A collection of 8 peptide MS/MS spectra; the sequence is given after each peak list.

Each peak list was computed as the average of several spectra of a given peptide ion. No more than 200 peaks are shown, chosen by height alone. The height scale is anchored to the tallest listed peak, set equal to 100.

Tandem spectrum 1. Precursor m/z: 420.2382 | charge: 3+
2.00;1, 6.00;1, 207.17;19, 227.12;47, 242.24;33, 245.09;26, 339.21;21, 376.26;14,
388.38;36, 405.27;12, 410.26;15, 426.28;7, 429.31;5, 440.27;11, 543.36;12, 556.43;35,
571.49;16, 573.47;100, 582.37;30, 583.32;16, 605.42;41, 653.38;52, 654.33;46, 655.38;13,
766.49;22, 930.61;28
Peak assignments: y3 +LKK 388.38, y5 +NA 573.47, y8 +DEI 930.61, b4-H2O 426.28
Candidates:
* TVQDEINALKK (0.90)
PTMs: none; Calculated mass: 1257.6929 Da

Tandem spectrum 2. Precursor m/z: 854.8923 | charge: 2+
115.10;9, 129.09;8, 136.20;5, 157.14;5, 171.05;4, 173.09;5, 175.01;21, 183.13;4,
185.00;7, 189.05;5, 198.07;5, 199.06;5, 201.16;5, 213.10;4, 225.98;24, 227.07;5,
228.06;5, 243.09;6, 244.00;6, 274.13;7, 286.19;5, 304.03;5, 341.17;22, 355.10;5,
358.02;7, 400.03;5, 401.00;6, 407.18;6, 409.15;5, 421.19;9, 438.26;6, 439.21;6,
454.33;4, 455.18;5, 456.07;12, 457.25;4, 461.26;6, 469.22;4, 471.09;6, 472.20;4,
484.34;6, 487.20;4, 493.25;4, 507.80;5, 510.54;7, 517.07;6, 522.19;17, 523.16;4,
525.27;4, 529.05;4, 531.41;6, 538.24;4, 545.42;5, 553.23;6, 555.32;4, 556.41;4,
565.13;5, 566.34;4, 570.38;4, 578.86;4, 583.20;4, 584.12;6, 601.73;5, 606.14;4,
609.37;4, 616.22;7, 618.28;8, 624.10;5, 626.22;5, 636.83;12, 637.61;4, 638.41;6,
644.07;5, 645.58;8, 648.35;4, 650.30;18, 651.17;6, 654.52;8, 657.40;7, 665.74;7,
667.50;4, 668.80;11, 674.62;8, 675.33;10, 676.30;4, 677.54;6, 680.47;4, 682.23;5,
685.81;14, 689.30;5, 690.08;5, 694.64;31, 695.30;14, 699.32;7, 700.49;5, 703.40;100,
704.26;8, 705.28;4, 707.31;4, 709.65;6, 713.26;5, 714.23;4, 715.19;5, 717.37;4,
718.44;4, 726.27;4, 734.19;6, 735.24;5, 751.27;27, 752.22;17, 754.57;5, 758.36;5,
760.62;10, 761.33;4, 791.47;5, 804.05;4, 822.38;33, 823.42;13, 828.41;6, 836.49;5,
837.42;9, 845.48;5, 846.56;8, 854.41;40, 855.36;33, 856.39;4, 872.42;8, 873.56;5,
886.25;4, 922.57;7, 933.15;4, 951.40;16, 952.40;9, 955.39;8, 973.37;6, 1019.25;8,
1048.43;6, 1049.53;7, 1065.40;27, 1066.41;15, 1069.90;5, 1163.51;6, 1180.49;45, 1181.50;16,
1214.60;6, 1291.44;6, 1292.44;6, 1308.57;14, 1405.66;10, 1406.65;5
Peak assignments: y1 +R 175.01, y2 +V 274.13, y3 +F 421.19, y4 +T 522.19, y5 +Q 650.30, y6 +T 751.27, y7 +A 822.38, y8 +E 951.40, y9 +N 1065.40, y10 +D 1180.49, y11 +Q 1308.57, y12 +P 1405.66, y12^2+ 703.40, b2 +TS 189.05, b3 +D 304.03, b4 +P 401.00, b5 +Q 529.05, y9-NH3 1048.43, b2-H2O 171.05, b6-H2O 626.22, a6 616.22, precursor-NH3^2+ 846.56, y4 isotope 523.16, y5 isotope 651.17, y6 isotope 752.22, y7 isotope 823.42, y8 isotope 952.40, y9 isotope 1066.41, y10 isotope 1181.50, y12 isotope 1406.65
Candidates:
* TSDPQDNEATQTFVR (0.99)
PTMs: none; Calculated mass: 1707.7700 Da

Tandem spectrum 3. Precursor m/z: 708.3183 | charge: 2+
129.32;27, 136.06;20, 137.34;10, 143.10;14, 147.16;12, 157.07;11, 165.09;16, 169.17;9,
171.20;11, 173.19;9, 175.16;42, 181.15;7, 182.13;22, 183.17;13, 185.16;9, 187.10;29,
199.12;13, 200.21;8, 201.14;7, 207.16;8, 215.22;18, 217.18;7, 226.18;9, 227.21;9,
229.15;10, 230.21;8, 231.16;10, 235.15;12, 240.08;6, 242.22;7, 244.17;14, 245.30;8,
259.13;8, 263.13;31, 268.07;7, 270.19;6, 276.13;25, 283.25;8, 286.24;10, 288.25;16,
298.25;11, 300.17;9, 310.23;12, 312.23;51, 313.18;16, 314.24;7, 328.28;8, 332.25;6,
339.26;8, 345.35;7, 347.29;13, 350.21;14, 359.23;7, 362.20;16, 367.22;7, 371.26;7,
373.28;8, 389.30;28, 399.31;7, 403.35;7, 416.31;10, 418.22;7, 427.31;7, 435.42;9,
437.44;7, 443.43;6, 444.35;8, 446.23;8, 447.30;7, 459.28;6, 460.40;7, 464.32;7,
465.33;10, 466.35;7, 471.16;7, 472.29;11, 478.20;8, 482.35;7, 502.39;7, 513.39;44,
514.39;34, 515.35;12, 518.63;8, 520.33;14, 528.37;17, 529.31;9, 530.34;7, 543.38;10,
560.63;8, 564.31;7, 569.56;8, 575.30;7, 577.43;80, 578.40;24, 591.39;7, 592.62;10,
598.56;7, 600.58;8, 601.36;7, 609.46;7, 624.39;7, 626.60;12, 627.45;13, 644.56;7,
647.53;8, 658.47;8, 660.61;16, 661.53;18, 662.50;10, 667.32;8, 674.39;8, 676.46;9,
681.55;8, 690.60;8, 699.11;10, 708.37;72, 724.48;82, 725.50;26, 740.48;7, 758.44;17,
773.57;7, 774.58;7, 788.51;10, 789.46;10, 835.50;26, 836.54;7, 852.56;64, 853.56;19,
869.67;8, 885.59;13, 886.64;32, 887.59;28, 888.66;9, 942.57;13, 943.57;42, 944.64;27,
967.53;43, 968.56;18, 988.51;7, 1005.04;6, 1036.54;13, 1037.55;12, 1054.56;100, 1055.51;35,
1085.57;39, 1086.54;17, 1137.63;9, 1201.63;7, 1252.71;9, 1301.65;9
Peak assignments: y1 +R 175.16, y2 +L 288.25, y3 +T 389.30, y4 +M 520.33, y5 +G 577.43, y6 +F 724.48, y7 +Q 852.56, y8 +D 967.53, y9 +S 1054.56, y10 +M(ox) 1201.63, b2 +VD 215.22, b3 +M(ox) 362.20, b5 +SD 564.31, y2-H2O 270.19, y3-H2O 371.26, y4-H2O 502.39, y7-NH3 835.50, y9-H2O 1036.54, b6-H2O 674.39, a2 187.10, y5 isotope 578.40, y6 isotope 725.50, y7-NH3 isotope 836.54, y7 isotope 853.56, y8 isotope 968.56, y9 isotope 1055.51
Candidates:
* VDM(ox)SDQFGMTLR (0.99)
PTMs: oxidation on M3; Calculated mass: 1414.6221 Da

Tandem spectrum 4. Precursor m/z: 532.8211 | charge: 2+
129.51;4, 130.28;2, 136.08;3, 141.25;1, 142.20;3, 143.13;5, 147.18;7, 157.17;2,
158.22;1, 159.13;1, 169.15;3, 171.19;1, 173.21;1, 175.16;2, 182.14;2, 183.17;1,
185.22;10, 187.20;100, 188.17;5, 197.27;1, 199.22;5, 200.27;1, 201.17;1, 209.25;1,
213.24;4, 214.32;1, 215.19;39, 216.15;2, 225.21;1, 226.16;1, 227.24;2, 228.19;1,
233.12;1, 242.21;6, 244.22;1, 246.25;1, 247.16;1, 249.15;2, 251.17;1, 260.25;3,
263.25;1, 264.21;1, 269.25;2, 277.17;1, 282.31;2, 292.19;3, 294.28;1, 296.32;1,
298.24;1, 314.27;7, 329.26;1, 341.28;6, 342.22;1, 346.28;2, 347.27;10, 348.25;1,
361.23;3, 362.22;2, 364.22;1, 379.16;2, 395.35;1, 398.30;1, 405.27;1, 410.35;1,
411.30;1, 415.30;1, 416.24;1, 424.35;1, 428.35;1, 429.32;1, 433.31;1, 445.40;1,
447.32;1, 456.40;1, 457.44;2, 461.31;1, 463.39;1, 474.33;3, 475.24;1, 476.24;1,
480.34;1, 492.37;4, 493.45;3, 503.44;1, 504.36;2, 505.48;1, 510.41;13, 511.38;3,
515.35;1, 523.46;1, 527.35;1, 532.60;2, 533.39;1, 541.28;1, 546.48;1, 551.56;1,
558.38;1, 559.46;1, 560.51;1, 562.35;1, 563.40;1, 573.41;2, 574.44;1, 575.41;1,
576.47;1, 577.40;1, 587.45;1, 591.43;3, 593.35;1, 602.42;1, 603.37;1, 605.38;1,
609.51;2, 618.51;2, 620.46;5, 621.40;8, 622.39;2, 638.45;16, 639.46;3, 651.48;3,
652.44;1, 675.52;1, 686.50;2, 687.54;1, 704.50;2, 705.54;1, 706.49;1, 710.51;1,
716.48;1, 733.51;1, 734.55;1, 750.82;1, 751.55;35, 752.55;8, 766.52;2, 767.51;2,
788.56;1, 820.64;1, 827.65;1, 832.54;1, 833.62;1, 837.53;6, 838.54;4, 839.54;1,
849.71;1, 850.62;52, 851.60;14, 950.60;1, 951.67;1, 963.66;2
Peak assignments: y1 +K 147.18, y2 +L 260.25, y3 +S 347.27, y4 +Y 510.41, y5 +Q 638.45, y6 +I 751.55, y7 +V 850.62, b2 +TL 215.19, b3 +V 314.27, y2-H2O 242.21, y4-H2O 492.37, y5-H2O 620.46, y5-NH3 621.40, a2 187.20, immonium Y 136.08, y4 isotope 511.38, y5-NH3 isotope 622.39, y5 isotope 639.46, y6 isotope 752.55, y7 isotope 851.60
Candidates:
* TLVIQYSLK (0.99)
PTMs: none; Calculated mass: 1063.6277 Da

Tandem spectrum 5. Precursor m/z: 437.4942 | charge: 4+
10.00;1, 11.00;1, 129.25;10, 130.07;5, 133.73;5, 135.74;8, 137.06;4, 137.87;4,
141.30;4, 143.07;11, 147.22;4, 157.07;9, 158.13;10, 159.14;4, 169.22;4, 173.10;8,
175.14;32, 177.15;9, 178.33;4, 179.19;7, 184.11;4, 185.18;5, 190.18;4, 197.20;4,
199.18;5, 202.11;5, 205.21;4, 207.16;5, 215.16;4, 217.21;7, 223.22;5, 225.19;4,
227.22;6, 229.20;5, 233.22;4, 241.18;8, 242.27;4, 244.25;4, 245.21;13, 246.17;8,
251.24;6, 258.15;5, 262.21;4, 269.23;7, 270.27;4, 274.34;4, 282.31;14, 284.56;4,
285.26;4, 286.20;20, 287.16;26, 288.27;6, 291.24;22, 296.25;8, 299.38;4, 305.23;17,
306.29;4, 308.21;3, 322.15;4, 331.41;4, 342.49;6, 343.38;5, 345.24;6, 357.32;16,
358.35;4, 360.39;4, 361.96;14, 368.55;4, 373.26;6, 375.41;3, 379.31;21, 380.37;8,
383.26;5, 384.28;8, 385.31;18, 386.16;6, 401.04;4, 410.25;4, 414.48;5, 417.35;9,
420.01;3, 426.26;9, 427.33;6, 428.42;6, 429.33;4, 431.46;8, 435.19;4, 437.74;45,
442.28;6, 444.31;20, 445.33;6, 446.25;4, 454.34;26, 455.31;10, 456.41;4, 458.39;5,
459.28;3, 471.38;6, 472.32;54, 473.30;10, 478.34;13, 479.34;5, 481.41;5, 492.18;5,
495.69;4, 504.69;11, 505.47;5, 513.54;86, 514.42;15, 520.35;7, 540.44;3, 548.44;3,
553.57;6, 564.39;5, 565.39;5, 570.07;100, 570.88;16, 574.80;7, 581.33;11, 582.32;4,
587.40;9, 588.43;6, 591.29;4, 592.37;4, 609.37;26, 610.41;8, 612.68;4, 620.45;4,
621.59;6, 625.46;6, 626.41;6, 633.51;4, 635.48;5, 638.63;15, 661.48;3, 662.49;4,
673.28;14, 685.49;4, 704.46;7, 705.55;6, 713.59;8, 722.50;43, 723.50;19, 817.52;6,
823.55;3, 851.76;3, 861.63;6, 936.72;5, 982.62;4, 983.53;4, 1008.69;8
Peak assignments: y1 +R 175.14, y3 +GF 379.31, y4 +V 478.34, y5 +F 625.46, y9^2+ 570.07, y10^2+ +H 638.63, b2 +RE 286.20, b3 +V 385.31, b4 +S 472.32, b5 +H 609.37, y1-NH3 158.13, b4-H2O 454.34, a1 129.25, a3 357.32, a4 444.31, y2-NH3 or b5^2+ 305.23, b6^2+ or y6^2+ 361.96, b7-H2O^2+ or y10^3+ 426.26, y8^2+ or b8^2+ 513.54, y6 or b6 722.50, y3 isotope 380.37, b3 isotope 386.16, b4 isotope 473.30, y4 isotope 479.34, b5 isotope 610.41
Candidates:
* REVSHIFRPFVGFR (0.99)
PTMs: none; Calculated mass: 1745.9478 Da

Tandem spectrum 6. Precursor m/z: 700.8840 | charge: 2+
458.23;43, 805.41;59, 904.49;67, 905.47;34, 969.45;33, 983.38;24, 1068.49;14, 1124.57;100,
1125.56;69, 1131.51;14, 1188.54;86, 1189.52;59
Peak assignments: y4 458.23, y7 +SM(ox)I 805.41, y9 +YY 1131.51, y10 +G 1188.54, b9-NH3 983.38, y10 isotope 1189.52
Candidates:
* VLGYYSM(ox)IGLLR (0.90)
PTMs: oxidation on M7; Calculated mass: 1399.7534 Da

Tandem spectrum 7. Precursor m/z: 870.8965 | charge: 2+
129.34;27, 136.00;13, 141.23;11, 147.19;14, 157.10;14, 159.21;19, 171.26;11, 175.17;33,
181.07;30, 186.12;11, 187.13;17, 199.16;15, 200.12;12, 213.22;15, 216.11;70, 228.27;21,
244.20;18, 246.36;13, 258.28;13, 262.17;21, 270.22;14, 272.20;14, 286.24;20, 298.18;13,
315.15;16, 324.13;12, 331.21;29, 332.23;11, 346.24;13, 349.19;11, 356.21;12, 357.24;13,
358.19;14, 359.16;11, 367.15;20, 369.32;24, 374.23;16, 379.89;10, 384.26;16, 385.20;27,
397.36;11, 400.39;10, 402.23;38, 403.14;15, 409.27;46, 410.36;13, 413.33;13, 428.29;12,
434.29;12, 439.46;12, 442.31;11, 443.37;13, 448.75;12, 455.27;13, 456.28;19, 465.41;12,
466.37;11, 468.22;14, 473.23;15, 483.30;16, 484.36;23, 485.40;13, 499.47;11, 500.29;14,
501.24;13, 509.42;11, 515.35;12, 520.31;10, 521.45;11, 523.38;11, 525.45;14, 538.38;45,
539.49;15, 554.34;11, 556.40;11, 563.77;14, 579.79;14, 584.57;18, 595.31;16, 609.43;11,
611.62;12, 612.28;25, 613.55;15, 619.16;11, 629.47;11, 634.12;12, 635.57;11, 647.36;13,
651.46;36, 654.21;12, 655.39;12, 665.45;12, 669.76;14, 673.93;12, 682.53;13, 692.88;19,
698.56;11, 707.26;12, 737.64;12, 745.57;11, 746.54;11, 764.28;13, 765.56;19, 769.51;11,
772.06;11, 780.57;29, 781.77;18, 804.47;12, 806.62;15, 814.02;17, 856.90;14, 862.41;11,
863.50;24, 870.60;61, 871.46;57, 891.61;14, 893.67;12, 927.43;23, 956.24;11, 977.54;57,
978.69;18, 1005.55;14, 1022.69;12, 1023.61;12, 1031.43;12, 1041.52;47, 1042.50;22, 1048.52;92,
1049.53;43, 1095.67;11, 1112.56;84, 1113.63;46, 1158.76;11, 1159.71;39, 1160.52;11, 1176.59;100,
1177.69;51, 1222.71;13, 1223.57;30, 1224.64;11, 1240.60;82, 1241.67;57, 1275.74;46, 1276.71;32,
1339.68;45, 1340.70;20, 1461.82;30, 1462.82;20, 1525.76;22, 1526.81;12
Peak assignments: y1 +R 175.17, y2 +S 262.17, y3 +F 409.27, y4 +E 538.38, y5 +L 651.46, y6 +E 780.57, y7 +M(ox) 927.43, y8 +N 1041.52, y8^2+ 521.45, y9 +A 1112.56, y10 +Q 1240.60, y11 +V 1339.68, y13 +N(deam)A 1525.76, b2 +SQ 216.11, b3 +N(deam) 331.21, b4 +A 402.23, b5 +V 501.24, b6 +Q 629.47, y2-H2O 244.20, y4-H2O 520.31, y10-NH3 1223.57, b2-NH3 199.16, b4-H2O 384.26, b4-NH3 385.20, b5-H2O 483.30, b6-NH3 612.28, a4 374.23, b4 isotope 403.14, y3 isotope 410.36, y4 isotope 539.49, y8 isotope 1042.50, y9 isotope 1113.63, y10-NH3 isotope 1224.64, y10 isotope 1241.67, y11 isotope 1340.70, y13 isotope 1526.81
Candidates:
* SQN(deam)AVQANM(ox)ELEFSR (0.98)
PTMs: deamidation on N3 and oxidation on M9; Calculated mass: 1739.7785 Da

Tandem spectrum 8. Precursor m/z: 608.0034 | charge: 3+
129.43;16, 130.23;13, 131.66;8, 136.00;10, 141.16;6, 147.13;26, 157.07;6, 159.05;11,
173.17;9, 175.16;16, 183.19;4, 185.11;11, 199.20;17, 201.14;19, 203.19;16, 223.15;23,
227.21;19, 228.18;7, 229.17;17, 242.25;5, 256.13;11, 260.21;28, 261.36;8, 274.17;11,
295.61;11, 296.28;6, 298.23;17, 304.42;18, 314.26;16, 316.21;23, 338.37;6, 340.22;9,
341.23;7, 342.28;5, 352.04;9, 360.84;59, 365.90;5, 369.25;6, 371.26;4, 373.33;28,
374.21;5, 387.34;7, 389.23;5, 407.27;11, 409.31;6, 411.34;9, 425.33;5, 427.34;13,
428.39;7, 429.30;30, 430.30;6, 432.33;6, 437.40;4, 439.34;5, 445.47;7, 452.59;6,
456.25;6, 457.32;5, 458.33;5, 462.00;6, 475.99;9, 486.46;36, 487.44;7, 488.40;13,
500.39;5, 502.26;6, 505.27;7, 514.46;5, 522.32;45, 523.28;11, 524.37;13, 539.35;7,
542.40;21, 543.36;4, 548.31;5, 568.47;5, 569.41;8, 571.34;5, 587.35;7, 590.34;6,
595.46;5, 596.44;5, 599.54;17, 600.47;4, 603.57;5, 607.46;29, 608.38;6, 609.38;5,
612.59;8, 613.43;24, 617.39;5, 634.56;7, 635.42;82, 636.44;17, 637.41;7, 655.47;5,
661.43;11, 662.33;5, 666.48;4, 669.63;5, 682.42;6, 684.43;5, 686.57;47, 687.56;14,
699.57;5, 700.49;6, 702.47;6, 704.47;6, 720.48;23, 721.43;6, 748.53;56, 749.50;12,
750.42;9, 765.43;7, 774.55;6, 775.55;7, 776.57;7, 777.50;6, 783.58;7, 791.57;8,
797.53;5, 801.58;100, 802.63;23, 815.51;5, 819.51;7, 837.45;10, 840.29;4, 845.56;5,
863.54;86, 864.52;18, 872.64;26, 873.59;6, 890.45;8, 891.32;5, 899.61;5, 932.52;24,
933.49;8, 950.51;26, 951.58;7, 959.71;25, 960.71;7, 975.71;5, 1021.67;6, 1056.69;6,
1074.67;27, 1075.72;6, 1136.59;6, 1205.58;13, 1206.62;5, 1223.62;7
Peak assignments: y1 +K 147.13, y2 +I 260.21, y3 +L 373.33, y4 +L 486.46, y5 +I 599.54, y6 +S 686.57, y7 +D 801.58, y8 +A 872.64, y9 +S 959.71, y10 +D 1074.67, b3 +SYR 407.27, b4 +D 522.32, b5 +L 635.42, b6 +L 748.53, b7 +D 863.54, b8 +S 950.51, b8^2+ 475.99, b9 +A 1021.67, b10 +D 1136.59, b11 +S 1223.62, y2-H2O 242.25, y7-H2O 783.58, b3-H2O 389.23, b4-NH3 505.27, b5-H2O 617.39, b8-H2O 932.52, b11-H2O 1205.58, a2 223.15, a6 720.48, y3 isotope 374.21, y4 isotope 487.44, b4 isotope 523.28, y5 isotope 600.47, b5 isotope 636.44, y6 isotope 687.56, b6 isotope 749.50, y7 isotope 802.63, b7 isotope 864.52, y8 isotope 873.59, b8 isotope 951.58, y9 isotope 960.71, y10 isotope 1075.72
Candidates:
* SYRDLLDSADSILLIK (0.99)
PTMs: none; Calculated mass: 1820.9884 Da

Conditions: Organism of origin: Zea mays. These are HCD spectra. MS2 resolution: low (0.5 m/z tolerance).